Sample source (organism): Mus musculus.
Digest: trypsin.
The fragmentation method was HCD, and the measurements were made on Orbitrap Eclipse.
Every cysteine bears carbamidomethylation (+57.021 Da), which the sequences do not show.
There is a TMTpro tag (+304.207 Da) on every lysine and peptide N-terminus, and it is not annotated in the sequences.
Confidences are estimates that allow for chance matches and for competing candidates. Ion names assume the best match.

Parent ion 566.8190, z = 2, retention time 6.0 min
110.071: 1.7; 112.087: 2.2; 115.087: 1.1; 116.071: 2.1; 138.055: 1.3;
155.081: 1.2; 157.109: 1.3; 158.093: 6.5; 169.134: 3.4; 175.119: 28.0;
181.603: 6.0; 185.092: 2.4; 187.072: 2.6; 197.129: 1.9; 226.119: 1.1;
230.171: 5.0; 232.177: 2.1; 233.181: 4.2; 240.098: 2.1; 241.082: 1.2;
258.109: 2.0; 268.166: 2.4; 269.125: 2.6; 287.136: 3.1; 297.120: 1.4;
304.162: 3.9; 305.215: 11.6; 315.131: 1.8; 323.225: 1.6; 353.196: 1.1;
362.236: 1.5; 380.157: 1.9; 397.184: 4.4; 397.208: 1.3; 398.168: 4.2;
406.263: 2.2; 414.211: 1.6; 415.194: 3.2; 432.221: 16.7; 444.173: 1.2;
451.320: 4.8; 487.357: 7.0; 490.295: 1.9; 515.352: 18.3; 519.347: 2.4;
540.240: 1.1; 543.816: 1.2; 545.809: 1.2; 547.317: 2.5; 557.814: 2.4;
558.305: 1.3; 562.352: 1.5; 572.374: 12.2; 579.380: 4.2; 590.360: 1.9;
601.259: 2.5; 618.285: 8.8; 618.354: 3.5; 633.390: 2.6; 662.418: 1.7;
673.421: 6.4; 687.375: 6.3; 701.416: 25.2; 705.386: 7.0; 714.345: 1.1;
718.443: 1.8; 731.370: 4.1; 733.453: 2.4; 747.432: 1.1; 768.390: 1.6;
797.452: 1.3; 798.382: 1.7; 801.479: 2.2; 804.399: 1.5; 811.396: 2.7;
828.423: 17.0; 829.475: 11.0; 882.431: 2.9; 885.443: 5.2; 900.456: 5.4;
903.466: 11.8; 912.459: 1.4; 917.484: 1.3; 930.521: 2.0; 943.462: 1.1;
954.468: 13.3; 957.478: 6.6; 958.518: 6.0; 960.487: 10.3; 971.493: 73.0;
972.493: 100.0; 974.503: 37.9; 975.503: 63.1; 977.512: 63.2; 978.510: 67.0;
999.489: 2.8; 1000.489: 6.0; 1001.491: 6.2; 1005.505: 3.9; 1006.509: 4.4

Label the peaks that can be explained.
175.119 [y1 +R], 304.162 [y2 +E], 432.221 [y3 +Q], 618.285 [y5 +GE], 731.370 [y6 +L], 515.352 [b2 +PL], 572.374 [b3 +G], 701.416 [b4 +E], 829.475 [b5 +Q], 958.518 [b6 +E], 157.109 [y1-H2O], 158.093 [y1-NH3], 287.136 [y2-NH3], 414.211 [y3-H2O], 415.194 [y3-NH3], 601.259 [y5-NH3], 714.345 [y6-NH3], 487.357 [a2], 673.421 [a4], 801.479 [a5], 930.521 [a6], 557.814 [prec-H2O++], 558.305 [prec-NH3++], 112.087 [imm R-NH3], 305.215 [tag ion]

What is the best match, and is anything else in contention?
PLGEQER (99%)

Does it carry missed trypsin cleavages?
No missed sites.